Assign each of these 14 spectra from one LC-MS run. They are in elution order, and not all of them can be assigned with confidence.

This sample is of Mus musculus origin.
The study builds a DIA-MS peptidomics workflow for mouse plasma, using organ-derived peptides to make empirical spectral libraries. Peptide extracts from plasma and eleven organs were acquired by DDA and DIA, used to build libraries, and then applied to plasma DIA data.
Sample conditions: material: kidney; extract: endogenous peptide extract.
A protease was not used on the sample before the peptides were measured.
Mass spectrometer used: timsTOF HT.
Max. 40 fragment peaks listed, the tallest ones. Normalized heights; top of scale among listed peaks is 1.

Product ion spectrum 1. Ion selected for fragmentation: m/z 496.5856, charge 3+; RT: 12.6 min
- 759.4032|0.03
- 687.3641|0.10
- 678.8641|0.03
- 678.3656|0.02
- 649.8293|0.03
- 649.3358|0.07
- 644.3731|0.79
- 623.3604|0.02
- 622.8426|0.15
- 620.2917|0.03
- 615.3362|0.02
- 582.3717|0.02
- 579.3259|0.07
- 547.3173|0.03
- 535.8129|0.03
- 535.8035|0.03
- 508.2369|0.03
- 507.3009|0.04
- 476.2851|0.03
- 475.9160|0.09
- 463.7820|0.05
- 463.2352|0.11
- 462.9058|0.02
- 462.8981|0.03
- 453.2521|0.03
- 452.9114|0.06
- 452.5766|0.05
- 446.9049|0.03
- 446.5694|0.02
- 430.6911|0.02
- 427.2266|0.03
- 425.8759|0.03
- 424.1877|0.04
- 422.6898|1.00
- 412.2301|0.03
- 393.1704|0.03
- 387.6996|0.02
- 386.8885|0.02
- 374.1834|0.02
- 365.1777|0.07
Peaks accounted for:
- b5++, 365.18
- int PASR, 412.23
- b6++, 422.69
- y4, 476.29
- y5, 547.32
- y6, 644.37
- y11-NH3++, 649.34
- y7, 759.40
Best candidate: [Acetyl]-MQRRDDPASRLT 0.90
Formula: C59H102N22O21S; Precursor error: +2.6 ppm; Bond coverage: 4 of 11; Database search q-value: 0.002; Species: Mus musculus; Observed mass: 1486.735 Da; Stretches of unproven order: M1-D5, S9-T12

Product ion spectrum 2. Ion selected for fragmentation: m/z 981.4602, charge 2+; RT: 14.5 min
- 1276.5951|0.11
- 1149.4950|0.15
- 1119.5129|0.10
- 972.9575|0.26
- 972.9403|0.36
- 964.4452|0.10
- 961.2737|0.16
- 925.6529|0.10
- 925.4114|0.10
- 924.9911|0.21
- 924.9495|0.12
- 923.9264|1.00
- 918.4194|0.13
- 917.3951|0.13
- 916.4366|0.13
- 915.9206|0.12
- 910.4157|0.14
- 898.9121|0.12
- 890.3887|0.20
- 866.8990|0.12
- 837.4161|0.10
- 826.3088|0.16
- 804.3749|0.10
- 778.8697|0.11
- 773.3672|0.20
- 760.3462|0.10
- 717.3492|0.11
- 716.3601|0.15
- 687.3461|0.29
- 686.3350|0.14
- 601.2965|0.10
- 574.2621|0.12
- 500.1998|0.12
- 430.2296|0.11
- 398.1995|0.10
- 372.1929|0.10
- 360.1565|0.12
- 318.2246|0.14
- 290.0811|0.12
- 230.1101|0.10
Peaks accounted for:
- y2, 230.11
- y5-NH3, 500.20
- b7, 686.34
- y7, 716.36
- b8, 773.37
- b19++, 866.90
- b20++, 923.93
- precursor-NH3++, 972.94
- y14, 1276.60
Best candidate: AGEISDLSANSGGSAKGTENP 0.90
Formula: C78H128N24O35; Precursor error: +4.3 ppm; Bond coverage: 5 of 20; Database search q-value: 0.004; Species: Mus musculus; Observed mass: 1960.906 Da; Stretches of unproven order: A1-L7, A9-S14, A15-E19

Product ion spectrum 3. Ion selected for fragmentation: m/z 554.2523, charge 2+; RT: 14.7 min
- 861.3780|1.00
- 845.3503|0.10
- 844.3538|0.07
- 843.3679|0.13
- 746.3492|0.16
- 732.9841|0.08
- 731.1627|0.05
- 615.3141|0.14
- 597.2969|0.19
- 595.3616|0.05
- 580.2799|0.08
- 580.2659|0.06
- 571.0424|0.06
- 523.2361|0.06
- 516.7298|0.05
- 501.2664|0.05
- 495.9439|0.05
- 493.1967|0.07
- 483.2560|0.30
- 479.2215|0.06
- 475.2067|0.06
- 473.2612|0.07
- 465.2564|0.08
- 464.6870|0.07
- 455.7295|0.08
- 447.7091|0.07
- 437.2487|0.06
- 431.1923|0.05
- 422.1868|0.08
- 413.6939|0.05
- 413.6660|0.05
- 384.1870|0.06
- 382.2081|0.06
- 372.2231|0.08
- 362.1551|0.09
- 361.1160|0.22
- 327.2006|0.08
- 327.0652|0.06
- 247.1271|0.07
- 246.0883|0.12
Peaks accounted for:
- int NM, 246.09
- y2, 247.13
- int NMD, 361.12
- y3, 362.16
- int KGSV, 372.22
- b4-H2O, 384.19
- b8-H2O++, 422.19
- b8++, 431.19
- b9-NH3++, 479.22
- b5-H2O, 483.26
- y4, 493.20
- b5, 501.27
- b6-H2O, 597.30
- b6, 615.31
- b7, 746.35
- b8-H2O, 843.37
- b8-NH3, 844.35
- b8, 861.38
Best candidate: EKGSVNMDLD 0.90
Formula: C44H74N12O19S; Precursor error: -1.2 ppm; Bond coverage: 4 of 9; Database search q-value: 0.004; Species: Mus musculus; Observed mass: 1106.490 Da; Stretches of unproven order: E1-V5, L9-D10

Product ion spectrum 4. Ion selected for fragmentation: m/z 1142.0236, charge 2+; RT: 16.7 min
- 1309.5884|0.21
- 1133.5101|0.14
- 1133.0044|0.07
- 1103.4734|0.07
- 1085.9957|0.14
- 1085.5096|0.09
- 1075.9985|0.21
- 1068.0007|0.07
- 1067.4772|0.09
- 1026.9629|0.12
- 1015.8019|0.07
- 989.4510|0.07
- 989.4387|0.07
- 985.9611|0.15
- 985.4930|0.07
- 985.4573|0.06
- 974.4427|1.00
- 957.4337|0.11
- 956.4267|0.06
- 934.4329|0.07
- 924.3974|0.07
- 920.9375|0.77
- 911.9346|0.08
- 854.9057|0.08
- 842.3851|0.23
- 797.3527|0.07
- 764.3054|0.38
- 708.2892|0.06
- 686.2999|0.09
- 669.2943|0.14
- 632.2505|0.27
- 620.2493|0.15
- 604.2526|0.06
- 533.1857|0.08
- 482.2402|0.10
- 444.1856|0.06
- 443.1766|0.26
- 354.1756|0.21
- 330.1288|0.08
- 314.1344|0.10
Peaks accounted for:
- b3, 314.13
- int AEE, 330.13
- int PQQ, 354.18
- b4, 443.18
- y6, 620.25
- y8, 764.31
- y17-H2O++, 911.93
- y17++, 920.94
- b8, 924.40
- y10-H2O, 956.43
- y10, 974.44
- y18++, 985.46
- b18-NH3++, 989.44
- b20-NH3++, 1067.48
- b20++, 1076.00
- y20++, 1085.51
- y11, 1103.47
- precursor-H2O++, 1133.00
- precursor-NH3++, 1133.51
- b11, 1309.59
Best candidate: [Acetyl]-AAEEPQQQKQEPLGSDSEGVN 0.90
Formula: C93H147N27O40; Precursor error: +1.2 ppm; Bond coverage: 9 of 20; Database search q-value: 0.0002; Species: Mus musculus; Observed mass: 2282.033 Da; Stretches of unproven order: A2-E3, P5-Q8, K9-Q10, P12-L13, G14-S15, D16-V20

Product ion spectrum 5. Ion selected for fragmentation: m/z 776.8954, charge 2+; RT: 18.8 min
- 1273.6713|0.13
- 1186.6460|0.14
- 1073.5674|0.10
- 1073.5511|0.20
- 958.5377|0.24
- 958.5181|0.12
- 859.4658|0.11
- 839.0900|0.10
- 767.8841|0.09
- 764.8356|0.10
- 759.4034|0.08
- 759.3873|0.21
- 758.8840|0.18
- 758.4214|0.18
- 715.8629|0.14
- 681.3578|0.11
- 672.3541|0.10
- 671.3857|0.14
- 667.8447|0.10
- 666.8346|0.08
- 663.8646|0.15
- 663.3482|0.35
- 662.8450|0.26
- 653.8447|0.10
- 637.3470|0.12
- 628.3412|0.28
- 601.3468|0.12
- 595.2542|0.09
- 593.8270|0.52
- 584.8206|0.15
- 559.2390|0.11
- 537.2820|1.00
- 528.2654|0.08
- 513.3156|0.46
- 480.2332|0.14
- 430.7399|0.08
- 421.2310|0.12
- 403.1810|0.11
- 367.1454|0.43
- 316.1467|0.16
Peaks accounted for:
- y4, 367.15
- int STVD, 403.18
- b9-H2O++, 421.23
- y5, 480.23
- b5, 513.32
- b11++, 537.28
- b12-H2O++, 584.82
- b12++, 593.83
- y6, 595.25
- b13-H2O++, 628.34
- b13++, 637.35
- b7, 671.39
- b14-NH3++, 672.35
- b15-NH3++, 715.86
- b8, 758.42
- precursor-H2O++, 767.88
- b9, 859.47
- b10, 958.54
- b11, 1073.55
- b12, 1186.65
- b13, 1273.67
Best candidate: VSRGLSASTVDLSSSS 0.99
Formula: C62H109N19O27; Precursor error: +1.4 ppm; Bond coverage: 8 of 15; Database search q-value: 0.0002; Species: Mus musculus; Observed mass: 1551.776 Da; Stretches of unproven order: V1-L5, S6-A7

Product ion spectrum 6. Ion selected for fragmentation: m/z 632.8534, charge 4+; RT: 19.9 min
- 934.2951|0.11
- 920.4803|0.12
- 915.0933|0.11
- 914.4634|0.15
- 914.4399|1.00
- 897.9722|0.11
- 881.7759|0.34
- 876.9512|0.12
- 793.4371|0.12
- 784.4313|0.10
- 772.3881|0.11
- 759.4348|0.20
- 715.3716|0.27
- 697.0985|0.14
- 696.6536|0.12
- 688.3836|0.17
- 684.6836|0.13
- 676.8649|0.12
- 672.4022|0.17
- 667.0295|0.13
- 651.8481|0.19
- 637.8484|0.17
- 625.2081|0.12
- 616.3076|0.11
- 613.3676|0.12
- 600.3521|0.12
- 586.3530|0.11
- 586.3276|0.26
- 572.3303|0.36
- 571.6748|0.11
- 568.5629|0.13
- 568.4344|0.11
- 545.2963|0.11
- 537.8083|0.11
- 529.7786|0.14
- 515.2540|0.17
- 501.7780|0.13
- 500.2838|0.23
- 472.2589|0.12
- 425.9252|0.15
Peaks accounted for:
- y9-NH3++, 500.28
- b5, 515.25
- b11++, 529.78
- b12++, 586.33
- b6, 616.31
- b13++, 651.85
- y6, 672.40
- b7, 715.37
- y7, 759.43
- y15-NH3++, 784.43
- b18-NH3++, 920.48
Best candidate: RSAAETVTKGGIMLPEKSQGKVLQ 0.90
Formula: C108H190N32O35S; Precursor error: +2.1 ppm; Bond coverage: 8 of 23; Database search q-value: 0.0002; Observed mass: 2527.384 Da; Stretches of unproven order: R1-E5, T8-G11, L14-K17, Q19-Q24

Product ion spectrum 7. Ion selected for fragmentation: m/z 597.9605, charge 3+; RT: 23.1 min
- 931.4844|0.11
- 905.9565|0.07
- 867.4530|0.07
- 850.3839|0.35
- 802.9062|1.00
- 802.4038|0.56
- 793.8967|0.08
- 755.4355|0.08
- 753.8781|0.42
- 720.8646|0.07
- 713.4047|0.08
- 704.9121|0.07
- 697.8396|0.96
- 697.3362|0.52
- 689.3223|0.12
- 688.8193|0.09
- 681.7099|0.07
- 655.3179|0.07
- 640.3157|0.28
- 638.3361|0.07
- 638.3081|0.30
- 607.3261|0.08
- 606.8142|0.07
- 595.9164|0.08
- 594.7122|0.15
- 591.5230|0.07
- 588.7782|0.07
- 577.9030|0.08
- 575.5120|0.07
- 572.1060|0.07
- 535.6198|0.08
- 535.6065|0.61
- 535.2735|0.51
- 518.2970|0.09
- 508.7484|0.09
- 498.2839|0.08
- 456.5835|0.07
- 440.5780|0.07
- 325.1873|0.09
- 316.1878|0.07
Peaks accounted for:
- int PIN, 325.19
- y13+++, 535.27
- y13+++ isotope, 535.61
- y4, 638.31
- y10++, 640.32
- y11-NH3++, 688.82
- y11-NH3++ isotope, 689.32
- y11++, 697.34
- y12++, 753.88
- y13-NH3++, 793.90
- y13++, 802.40
- y13++ isotope, 802.91
- y6, 850.38
Best candidate: GMPINGPFKPDHYRY 0.90
Formula: C83H118N22O21S; Precursor error: +1.9 ppm; Bond coverage: 6 of 14; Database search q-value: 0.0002; Observed mass: 1790.860 Da; Stretches of unproven order: G1-M2, G6-K9, P10-D11, H12-Y15

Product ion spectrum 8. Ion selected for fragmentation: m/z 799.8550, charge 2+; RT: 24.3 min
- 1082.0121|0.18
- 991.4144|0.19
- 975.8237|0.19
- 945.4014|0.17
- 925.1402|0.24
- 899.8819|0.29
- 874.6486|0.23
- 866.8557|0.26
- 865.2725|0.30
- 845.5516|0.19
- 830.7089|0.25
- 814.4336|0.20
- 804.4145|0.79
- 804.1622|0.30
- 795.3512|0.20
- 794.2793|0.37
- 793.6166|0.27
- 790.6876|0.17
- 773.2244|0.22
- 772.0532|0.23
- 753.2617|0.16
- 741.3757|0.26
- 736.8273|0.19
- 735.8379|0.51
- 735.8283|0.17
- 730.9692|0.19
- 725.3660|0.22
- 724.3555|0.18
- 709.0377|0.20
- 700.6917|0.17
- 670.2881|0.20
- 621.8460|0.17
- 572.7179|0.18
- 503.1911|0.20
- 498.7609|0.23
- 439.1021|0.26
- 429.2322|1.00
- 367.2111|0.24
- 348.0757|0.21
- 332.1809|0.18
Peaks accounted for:
- y3, 332.18
- y4, 429.23
- b4, 503.19
Best candidate: WDSNPEDQPTPAIE 0.60
Observed mass: 1597.695 Da

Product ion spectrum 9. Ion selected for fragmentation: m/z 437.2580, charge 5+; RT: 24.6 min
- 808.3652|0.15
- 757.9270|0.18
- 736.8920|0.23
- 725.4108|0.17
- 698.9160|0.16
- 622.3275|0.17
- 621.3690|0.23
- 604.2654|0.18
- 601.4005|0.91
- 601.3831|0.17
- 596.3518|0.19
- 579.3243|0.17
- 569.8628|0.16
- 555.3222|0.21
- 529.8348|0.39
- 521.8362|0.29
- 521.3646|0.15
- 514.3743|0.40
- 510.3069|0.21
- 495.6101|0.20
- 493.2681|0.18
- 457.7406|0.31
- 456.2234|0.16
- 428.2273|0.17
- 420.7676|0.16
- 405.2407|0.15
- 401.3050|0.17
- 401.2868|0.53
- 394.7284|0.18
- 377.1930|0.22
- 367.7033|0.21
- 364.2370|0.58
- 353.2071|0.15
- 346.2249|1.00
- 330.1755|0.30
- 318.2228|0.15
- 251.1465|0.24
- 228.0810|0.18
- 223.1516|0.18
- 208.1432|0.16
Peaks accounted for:
- a2, 223.15
- b2, 251.15
- int KNS, 330.18
- b3-H2O, 346.22
- b3, 364.24
- b6-H2O++, 367.70
- y3, 401.29
- b4, 493.27
- y4, 514.37
- y9++, 529.83
- int PKNSK, 555.32
- y5, 601.40
- b5, 621.37
Best candidate: HLIEKMFQPKNSKSLLLR 0.90
Formula: C99H168N28O25S; Precursor error: +3.7 ppm; Bond coverage: 8 of 17; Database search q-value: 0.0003; Species: Mus musculus; Observed mass: 2181.254 Da; Stretches of unproven order: H1-L2, M6-P9, K10-K13, L16-R18

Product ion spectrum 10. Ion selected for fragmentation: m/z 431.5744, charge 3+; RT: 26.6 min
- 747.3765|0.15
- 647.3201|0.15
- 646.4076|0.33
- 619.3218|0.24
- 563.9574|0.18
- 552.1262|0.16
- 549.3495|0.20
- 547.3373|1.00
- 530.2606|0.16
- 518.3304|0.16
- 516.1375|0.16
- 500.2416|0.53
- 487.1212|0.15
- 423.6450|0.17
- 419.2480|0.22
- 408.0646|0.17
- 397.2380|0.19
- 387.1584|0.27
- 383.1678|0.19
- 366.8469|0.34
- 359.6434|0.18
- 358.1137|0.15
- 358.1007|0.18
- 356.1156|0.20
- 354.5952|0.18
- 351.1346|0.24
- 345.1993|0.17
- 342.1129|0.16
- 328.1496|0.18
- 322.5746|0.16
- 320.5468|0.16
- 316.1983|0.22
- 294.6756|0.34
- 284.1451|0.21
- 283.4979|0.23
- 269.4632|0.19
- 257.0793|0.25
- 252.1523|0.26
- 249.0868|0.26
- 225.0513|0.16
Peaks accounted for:
- b3, 387.16
- y6++, 397.24
- b4, 500.24
- y4, 547.34
- y5, 646.41
- b5, 647.32
Best candidate: DRDLFVMRLK 0.90
Formula: C57H97N17O15S; Precursor error: -4.4 ppm; Bond coverage: 4 of 9; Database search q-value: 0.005; Species: Mus musculus; Observed mass: 1291.701 Da; Stretches of unproven order: D1-D3, M7-K10

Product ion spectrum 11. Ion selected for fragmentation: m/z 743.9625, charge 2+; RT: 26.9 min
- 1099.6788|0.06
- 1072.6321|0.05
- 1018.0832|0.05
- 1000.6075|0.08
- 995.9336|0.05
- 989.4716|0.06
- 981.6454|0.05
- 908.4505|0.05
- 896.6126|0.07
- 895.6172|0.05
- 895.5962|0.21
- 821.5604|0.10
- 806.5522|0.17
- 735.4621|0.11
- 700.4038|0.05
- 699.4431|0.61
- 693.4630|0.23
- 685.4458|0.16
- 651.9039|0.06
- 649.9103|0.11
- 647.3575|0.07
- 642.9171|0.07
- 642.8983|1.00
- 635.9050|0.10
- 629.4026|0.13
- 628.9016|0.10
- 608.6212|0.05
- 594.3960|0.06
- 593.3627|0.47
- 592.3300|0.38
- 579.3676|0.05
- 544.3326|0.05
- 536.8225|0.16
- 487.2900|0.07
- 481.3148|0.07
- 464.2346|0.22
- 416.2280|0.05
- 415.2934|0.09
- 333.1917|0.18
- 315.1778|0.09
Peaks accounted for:
- b3-H2O, 315.18
- b3, 333.19
- y4, 415.29
- b4, 464.23
- int PGKVV, 481.31
- b9++, 487.29
- b10++, 536.82
- b5, 592.33
- b11++, 593.36
- int PGKVVL, 594.40
- b12++, 642.90
- b13++, 699.44
- precursor-NH3++, 735.46
- y9, 895.60
- b10, 1072.63
Best candidate: GKFMKPGKVVLVLA 0.99
Formula: C71H123N17O15S; Precursor error: -0.1 ppm; Bond coverage: 8 of 13; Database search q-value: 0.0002; Species: Mus musculus; Observed mass: 1485.910 Da; Stretches of unproven order: G1-F3, P6-V9

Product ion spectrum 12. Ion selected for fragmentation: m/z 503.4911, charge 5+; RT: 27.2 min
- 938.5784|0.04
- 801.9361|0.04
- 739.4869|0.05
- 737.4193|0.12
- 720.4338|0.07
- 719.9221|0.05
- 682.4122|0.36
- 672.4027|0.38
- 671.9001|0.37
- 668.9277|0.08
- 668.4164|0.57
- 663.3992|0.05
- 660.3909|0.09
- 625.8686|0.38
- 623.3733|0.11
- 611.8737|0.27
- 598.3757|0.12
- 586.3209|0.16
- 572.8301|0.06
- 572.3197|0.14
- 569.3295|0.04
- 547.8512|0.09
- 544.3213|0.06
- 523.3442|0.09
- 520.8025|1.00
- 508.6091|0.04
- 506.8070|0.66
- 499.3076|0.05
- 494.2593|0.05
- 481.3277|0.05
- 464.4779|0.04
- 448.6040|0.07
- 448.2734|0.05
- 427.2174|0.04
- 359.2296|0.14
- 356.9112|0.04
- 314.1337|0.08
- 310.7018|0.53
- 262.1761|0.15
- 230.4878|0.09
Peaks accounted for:
- b4++, 262.18
- b5++, 310.70
- int PES, 314.13
- b6++, 359.23
- int PESL, 427.22
- y12+++, 448.27
- y12+++ isotope, 448.60
- b9++, 520.80
- b4, 523.34
- b10++, 586.32
- y11++, 623.37
- y6, 660.39
- y12++, 671.90
- y12++ isotope, 672.40
- y13++, 737.42
- y14++, 801.94
Best candidate: RLPRPPPPEMPESLKKKLGLTE 0.90
Formula: C113H193N31O31S; Precursor error: -0.3 ppm; Bond coverage: 8 of 21; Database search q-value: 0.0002; Species: Mus musculus; Observed mass: 2512.419 Da; Stretches of unproven order: R1-R4, E12-K16, K17-E22

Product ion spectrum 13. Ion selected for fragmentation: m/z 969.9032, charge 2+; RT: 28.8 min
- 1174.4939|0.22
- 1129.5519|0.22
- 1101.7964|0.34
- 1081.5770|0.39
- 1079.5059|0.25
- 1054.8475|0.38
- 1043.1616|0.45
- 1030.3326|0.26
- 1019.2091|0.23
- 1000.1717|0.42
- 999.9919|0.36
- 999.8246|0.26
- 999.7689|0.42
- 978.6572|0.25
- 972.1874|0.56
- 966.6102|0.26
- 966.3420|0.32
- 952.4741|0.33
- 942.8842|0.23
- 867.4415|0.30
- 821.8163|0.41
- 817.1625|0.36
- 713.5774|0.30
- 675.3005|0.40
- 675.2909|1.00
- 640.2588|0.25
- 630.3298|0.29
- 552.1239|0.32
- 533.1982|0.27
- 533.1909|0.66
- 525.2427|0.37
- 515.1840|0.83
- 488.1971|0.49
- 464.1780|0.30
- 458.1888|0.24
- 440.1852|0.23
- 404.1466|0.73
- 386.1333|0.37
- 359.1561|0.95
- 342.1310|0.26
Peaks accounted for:
- int TEQ, 359.16
- b3-H2O, 386.13
- b3, 404.15
- int ETEQ, 488.20
- b4-H2O, 515.18
- b4, 533.19
- y6, 675.29
Best candidate: [Acetyl]-METEQPEETFPNTETN 0.60
Observed mass: 1937.792 Da

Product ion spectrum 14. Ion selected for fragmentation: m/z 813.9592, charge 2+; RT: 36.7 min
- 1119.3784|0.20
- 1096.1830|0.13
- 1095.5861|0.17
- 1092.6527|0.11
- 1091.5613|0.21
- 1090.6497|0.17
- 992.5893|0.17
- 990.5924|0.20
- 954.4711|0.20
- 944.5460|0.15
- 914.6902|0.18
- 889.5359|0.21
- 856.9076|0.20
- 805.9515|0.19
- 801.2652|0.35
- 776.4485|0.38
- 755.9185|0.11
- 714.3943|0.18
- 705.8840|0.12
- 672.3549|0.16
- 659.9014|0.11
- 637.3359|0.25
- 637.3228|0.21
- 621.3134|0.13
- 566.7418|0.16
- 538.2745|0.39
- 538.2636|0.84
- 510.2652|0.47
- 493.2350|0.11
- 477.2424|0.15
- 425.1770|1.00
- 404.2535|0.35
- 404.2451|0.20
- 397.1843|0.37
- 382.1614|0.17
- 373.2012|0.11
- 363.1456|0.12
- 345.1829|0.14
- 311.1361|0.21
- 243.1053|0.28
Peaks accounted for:
- b3, 311.14
- a4, 397.18
- y3, 404.25
- b4, 425.18
- a5, 510.27
- b5, 538.26
- b6, 637.34
- y7, 776.45
- y8, 889.54
- y9, 990.59
Best candidate: [Gln->pyro-Glu]-QAQNIVTLATSIKEK 0.99
Formula: C71H123N19O24; Precursor error: +3.1 ppm; Bond coverage: 7 of 14; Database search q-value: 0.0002; Observed mass: 1625.904 Da; Stretches of unproven order: Q1-Q3, A9-I12, K13-K15